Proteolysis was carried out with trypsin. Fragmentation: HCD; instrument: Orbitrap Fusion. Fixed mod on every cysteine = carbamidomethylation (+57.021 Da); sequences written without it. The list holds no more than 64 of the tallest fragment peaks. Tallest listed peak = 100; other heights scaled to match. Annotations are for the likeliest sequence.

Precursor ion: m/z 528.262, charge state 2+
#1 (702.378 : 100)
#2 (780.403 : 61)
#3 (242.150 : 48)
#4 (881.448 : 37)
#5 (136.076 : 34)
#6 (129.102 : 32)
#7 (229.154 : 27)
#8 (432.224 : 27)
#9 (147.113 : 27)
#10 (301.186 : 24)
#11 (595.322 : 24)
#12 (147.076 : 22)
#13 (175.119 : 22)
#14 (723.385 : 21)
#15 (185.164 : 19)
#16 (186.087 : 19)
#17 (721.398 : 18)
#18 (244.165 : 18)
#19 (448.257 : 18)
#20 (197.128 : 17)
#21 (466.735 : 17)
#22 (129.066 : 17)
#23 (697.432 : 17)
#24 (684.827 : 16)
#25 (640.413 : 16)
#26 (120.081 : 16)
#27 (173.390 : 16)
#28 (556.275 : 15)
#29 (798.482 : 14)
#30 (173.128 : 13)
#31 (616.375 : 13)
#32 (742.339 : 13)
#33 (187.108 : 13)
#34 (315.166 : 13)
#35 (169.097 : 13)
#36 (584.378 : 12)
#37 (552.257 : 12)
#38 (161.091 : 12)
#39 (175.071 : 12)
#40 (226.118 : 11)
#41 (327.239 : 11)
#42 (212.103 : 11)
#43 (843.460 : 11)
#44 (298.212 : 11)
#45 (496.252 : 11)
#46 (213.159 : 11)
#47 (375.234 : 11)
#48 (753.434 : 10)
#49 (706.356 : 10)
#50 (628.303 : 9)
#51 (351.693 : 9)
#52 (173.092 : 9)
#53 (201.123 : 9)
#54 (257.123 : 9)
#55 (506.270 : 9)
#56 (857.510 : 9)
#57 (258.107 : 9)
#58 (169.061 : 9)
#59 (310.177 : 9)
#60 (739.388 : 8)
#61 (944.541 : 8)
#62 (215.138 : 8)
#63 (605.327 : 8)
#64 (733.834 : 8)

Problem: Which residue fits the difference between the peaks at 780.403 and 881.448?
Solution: Measured gap 101.045 versus residue mass 101.048: a match to threonine (T).

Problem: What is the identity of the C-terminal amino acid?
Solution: The residue is lysine (K).

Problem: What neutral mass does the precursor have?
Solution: Subtract 1.00728 from the m/z and multiply the result by 2: 1054.509 Da.

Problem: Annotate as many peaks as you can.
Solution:
m/z 120.08: imm(F)
m/z 129.10: y1-H2O
m/z 147.08: a2
m/z 147.11: y1
m/z 175.07: b2
m/z 244.17: y2
m/z 258.11: b3-H2O
m/z 301.19: y3
m/z 432.22: y8-H2O(2+)
m/z 448.26: y4
m/z 595.32: y5
m/z 706.36: y6-NH3
m/z 723.39: y6
m/z 780.40: y7
m/z 881.45: y8

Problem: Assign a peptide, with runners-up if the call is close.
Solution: SSTGQFFGPK
Probability: 0.99